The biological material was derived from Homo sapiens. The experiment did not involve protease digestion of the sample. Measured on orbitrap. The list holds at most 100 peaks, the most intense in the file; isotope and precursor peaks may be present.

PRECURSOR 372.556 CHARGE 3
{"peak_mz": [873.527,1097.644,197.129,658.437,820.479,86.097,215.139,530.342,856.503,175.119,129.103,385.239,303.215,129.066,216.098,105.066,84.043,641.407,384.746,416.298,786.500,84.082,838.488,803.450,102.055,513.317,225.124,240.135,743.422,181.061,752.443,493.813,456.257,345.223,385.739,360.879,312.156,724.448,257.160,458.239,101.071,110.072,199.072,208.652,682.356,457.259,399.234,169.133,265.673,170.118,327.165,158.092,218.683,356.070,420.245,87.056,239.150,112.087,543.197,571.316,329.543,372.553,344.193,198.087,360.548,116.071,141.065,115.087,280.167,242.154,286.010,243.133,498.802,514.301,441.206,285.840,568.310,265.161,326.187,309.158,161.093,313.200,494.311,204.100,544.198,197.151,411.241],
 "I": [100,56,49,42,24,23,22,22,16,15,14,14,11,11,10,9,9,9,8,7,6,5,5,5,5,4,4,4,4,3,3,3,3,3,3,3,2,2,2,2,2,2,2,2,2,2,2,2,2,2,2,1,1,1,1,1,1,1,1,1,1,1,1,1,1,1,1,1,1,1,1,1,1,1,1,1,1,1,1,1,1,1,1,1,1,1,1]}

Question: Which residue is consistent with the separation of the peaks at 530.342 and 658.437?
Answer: The gap is 128.095, which matches lysine (K), residue mass 128.095.

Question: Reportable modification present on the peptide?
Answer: No modifications to list.

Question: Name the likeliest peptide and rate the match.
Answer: EISQKNIKR [very high, 99%]

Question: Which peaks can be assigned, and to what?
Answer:
873.527,y7+
658.437,y5+
86.097,L/I immonium
215.139,a2+
530.342,y4+
856.503,y7-NH3+
175.119,y1+
385.239,y6-NH3++
303.215,y2+
216.098,internal SQ
84.043,E-H2O immonium
641.407,y5-NH3+
416.298,y3+
786.500,y6+
84.082,K-NH3 immonium
102.055,a1+
513.317,y4-NH3+
225.124,b2-H2O+
493.813,y8++
385.739,y6-NH3++ isotope
312.156,b3-H2O+
257.160,y4-NH3++
458.239,internal SQKN
101.071,Q immonium
208.652,y3++
682.356,b6-H2O+
265.673,y4++
158.092,y1-NH3+
87.056,N immonium
112.087,R-NH3 immonium
329.543,y8+++
344.193,internal SQK
198.087,internal SQ-H2O
243.133,b2+
568.310,b5-H2O+
494.311,y8++ isotope